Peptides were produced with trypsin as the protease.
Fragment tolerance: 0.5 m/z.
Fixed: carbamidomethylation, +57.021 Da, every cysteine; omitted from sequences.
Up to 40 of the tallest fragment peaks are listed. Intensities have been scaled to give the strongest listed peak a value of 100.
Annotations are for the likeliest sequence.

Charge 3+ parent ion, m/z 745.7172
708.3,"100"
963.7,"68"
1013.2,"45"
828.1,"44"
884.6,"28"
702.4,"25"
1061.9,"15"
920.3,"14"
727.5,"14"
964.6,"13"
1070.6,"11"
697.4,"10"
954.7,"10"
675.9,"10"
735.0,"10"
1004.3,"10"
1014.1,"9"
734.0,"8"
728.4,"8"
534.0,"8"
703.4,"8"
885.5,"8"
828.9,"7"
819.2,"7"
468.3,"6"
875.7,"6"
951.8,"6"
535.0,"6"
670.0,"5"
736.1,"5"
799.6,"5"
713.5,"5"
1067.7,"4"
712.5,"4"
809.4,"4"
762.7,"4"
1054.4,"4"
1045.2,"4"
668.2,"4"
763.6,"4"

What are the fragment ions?
b5 = 468.3 | y20+++ = 675.9 | y13-H2O++ or b21+++ = 697.4 | y21+++ = 708.3 | y7 = 712.5 | y14++ = 735.0 | b15++ = 762.7 | y15++ = 799.6 | y16++ = 828.1 | y17++ = 884.6 | y18++ = 920.3 | y19-H2O++ = 954.7 | y19++ = 963.7 | y20++ = 1013.2 | b21++ = 1045.2 | y21++ = 1061.9

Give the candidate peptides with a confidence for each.
  LPVSALGEGLRDGEEGGHKGEK, 99%

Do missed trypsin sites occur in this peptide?
2 skipped, after R11 and K19.

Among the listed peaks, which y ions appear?
y7, y14, y15, y16, y17, y18, y19, y20 and y21.

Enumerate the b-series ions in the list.
b5, b15 and b21.